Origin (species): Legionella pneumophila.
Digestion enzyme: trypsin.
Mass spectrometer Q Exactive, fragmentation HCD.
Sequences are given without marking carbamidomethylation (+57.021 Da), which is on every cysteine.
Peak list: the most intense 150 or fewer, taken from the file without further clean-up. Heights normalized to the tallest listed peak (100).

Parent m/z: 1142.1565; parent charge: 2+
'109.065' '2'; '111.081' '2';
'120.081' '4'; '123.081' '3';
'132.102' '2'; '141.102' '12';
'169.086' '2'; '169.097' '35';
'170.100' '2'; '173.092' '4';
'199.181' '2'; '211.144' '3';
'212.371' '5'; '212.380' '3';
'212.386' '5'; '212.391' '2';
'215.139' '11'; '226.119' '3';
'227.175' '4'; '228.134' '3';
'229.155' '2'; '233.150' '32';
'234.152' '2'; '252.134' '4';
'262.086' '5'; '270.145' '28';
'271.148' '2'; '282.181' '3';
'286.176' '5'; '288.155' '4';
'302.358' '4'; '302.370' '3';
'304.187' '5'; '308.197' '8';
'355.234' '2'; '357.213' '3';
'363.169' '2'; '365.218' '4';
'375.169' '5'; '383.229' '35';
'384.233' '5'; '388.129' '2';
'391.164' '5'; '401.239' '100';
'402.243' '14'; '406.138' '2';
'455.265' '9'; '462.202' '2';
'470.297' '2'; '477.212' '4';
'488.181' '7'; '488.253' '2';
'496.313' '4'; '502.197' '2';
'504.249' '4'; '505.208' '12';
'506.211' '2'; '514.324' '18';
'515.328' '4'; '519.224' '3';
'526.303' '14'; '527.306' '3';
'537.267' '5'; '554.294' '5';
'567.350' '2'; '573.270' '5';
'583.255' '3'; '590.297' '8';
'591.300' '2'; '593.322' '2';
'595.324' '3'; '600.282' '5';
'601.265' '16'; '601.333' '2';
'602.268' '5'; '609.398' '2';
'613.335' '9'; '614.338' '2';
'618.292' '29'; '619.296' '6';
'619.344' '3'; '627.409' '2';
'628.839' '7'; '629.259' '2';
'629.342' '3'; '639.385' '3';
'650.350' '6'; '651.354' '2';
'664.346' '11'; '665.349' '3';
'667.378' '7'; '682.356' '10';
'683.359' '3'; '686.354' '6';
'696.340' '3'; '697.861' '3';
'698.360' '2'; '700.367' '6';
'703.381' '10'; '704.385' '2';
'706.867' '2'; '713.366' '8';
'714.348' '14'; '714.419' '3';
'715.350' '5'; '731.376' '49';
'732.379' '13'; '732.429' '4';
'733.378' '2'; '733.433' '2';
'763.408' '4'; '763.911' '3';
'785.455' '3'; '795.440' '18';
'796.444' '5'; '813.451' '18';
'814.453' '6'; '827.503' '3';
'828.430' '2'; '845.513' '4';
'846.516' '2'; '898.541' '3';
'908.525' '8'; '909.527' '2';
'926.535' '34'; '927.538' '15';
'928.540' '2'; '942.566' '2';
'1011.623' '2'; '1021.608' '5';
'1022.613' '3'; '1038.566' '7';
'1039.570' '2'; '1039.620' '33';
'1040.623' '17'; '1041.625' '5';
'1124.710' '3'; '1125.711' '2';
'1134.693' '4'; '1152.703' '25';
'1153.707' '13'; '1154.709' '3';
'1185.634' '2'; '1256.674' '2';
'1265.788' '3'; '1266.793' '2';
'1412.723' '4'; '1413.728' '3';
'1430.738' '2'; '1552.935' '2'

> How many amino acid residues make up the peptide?
A total of 22 residues.

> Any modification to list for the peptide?
Yes. Mods: oxidation on M3.

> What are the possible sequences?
{"INM[Oxidation]SGVIPPIFASSIILLPATL": "very high, 99%"}

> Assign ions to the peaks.
120.08 is imm. F | 132.10 is y1 | 141.10 is internal PA-28 | 169.10 is internal PA | 170.10 is internal PA isotope | 173.09 is internal AT | 199.18 is internal II-28 | 211.14 is internal IP | 215.14 is y2-18 | 227.18 is internal II | 228.13 is b2 | 233.15 is y2 | 234.15 is y2 isotope | 252.13 is internal PAT-18 | 262.09 is internal NM[Oxidation] | 270.15 is internal PAT | 271.15 is internal PAT isotope | 282.18 is internal LPA | 286.18 is y3-18 | 288.16 is internal SSI | 304.19 is y3 | 308.20 is internal IPP | 357.21 is internal SGVI | 375.17 is b3 | 383.23 is y4-18 | 384.23 is y4-18 isotope | 391.16 is internal M[Oxidation]SGV | 401.24 is y4 | 402.24 is y4 isotope | 406.14 is internal NM[Oxidation]SG | 455.27 is internal PPIF | 462.20 is b4 | 496.31 is y5-18 | 502.20 is b5-17 | 514.32 is y5 | 515.33 is y5 isotope | 519.22 is b5 | 526.30 is internal PPIFA | 527.31 is internal PPIFA isotope | 554.29 is b6-64 | 590.30 is a6 | 591.30 is a6 isotope | 600.28 is b6-18 | 601.27 is b6-17 | 602.27 is b6-17 isotope | 609.40 is y6-18 | 613.34 is internal PPIFAS | 614.34 is internal PPIFAS isotope | 618.29 is b6 | 619.30 is b6 isotope | 627.41 is y6 | 667.38 is b7-64 | 703.38 is a7 | 704.39 is a7 isotope | 713.37 is b7-18 | 714.35 is b7-17 | 715.35 is b7-17 isotope | 731.38 is b7 | 732.38 is b7 isotope | 733.38 is b7 2nd isotope | 828.43 is b8 | 1038.57 is b10 | 1039.57 is b10 isotope | 1185.63 is b11 | 1256.67 is b12 | 1412.72 is b14-18 | 1413.73 is b14-18 isotope | 1430.74 is b14 | 1552.94 is y15

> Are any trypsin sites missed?
None were missed.

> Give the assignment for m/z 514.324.
The peak at m/z 514.324 comes from y5, that is, the last 5 residues (LPATL), charge 1+.

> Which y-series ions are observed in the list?
y1, y2, y3, y4, y5, y6 and y15.

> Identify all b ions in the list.
b2, b3, b4, b5, b6, b7, b8, b10, b11, b12 and b14.